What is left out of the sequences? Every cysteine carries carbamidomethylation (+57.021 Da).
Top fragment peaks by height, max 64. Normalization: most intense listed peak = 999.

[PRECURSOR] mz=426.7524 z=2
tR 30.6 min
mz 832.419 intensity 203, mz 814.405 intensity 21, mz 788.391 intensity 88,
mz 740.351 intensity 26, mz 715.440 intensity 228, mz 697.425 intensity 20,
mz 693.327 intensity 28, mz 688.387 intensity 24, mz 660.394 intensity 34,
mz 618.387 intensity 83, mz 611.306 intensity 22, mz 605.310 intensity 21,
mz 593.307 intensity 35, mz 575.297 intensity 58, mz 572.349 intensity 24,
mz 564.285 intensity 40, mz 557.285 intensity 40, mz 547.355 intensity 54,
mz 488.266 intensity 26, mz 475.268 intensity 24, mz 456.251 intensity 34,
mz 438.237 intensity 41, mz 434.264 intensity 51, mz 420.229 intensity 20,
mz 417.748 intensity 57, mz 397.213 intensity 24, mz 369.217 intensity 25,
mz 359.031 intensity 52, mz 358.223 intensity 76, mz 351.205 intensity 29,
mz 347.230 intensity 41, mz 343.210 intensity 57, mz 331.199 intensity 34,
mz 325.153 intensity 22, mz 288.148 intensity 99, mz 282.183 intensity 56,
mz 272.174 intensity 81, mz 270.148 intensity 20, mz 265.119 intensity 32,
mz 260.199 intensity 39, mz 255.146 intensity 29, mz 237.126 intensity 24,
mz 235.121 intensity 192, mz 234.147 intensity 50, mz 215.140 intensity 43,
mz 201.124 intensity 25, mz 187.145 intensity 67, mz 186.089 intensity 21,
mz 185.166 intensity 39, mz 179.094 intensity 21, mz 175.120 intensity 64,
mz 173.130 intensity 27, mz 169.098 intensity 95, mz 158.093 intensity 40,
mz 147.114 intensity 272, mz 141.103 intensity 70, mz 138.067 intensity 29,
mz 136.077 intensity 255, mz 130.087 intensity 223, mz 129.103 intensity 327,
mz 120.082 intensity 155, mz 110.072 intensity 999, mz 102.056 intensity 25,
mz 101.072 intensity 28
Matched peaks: [(147.114, "y1 +K"), (260.199, "y2 +L"), (347.230, "y3 +S"), (434.264, "y4 +S"), (618.387, "y6 +AL"), (715.440, "y7 +P"), (358.223, "y7++"), (235.121, "b2 +HP"), (593.307, "b6"), (129.103, "y1-H2O"), (130.087, "y1-NH3"), (697.425, "y7-H2O"), (288.148, "b3-H2O"), (488.266, "b5-H2O"), (575.297, "b6-H2O"), (688.387, "b7-H2O"), (417.748, "precursor-H2O++"), (141.103, "internal PA-CO"), (169.098, "internal PA"), (173.130, "internal LS-CO"), (201.124, "internal LS"), (282.183, "internal PAL"), (369.217, "internal PALS"), (456.251, "internal PALSS"), (110.072, "imm H")]
Top hit: HPALSSLK (99%)
Mods: none
Molecular formula: C38H65N11O11
Mass error: +4.4 ppm
Backbone bonds with an ion: 6 of 7
Protein: Protein PNS1 (PNS1, Q5AB93)
Measured neutral mass: 851.490 Da
Order not fixed by the main ion series: A3-L4

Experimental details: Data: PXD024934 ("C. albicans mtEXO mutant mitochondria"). Sample source (organism): Candida albicans. Experimental condition: material: isolated mitochondria; extract: FASP trypsin digest. Enzymatic digestion was performed using trypsin. Run on LTQ Orbitrap Elite, fragmented with HCD.